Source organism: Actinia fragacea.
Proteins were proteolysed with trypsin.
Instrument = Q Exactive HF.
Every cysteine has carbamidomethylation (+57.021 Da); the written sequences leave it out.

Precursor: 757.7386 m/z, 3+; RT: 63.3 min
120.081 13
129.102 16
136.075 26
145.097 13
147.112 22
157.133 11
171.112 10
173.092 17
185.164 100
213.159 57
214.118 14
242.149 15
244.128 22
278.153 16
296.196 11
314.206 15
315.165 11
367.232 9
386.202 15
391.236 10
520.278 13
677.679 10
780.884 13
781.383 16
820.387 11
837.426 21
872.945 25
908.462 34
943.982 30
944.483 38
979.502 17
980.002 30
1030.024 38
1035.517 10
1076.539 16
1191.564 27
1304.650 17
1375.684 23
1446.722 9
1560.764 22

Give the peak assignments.
147.112 is y1 | 278.153 is y2 | 391.236 is y3 | 520.278 is y4 | 820.387 is y7 | 1076.539 is y9 | 1191.564 is y10 | 1304.650 is y11 | 1375.684 is y12 | 1446.722 is y13 | 1560.764 is y14 | 780.884 is y14++ | 837.426 is y15++ | 872.945 is y16++ | 908.462 is y17++ | 943.982 is y18++ | 979.502 is y19++ | 1030.024 is y20++ | 213.159 is b2 | 314.206 is b3 | 129.102 is y1-H2O | 296.196 is b3-H2O | 367.232 is b4-H2O | 185.164 is a2 | 145.097 is int TA-CO | 173.092 is int TA | 214.118 is int AAA | 244.128 is int DK | 315.165 is int TAAA | 781.383 is y14++ isotope | 944.483 is y18++ isotope | 980.002 is y19++ isotope

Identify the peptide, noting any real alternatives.
VLTAAAAINAAIDKQNADELMK, 0.99